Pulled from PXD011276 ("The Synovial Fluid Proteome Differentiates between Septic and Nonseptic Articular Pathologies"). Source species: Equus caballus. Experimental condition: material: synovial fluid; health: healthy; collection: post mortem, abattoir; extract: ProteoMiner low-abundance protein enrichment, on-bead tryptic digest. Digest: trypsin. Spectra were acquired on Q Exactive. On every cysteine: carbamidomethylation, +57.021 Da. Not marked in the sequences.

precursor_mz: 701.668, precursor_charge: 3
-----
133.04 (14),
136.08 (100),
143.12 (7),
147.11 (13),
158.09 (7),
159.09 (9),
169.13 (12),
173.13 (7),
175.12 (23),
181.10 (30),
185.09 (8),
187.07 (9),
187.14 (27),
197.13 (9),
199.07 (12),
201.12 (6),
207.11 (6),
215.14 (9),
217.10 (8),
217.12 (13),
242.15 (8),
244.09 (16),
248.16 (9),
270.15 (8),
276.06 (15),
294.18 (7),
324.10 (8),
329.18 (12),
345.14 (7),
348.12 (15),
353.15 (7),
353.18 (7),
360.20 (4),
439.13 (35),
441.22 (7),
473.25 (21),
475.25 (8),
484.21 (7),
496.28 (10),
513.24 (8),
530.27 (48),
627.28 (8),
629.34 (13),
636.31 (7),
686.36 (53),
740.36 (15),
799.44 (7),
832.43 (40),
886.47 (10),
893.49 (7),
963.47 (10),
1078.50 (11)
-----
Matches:
  M(+15.99)PPVEGICTSESLGVGPGGSR	0.65
  MP(+15.99)PVEGICTSESLGVGPGGSR	0.15
  MPP(+15.99)VEGICTSESLGVGPGGSR	0.15
Positional isomers that this scan does not fully resolve.
From protein: Complement C5 (C5, A0A9L0RMF3); Residues: 859-879; Organism: Equus caballus; Precursor neutral mass: 2101.982 Da
Annotation under the best match: 133.04 -> immonium C(cam), 158.09 -> y1-NH3, 175.12 -> y1, 181.10 -> b2-CH4SO, 217.10 -> a2, 294.18 -> internal-PPV, 441.22 -> b4, 473.25 -> y5, 496.28 -> internal-PVEGI, 513.24 -> y6-NH3, 530.27 -> y6, 627.28 -> b6, 629.34 -> y7, 686.36 -> y8, 740.36 -> b7, 799.44 -> y9, 886.47 -> y10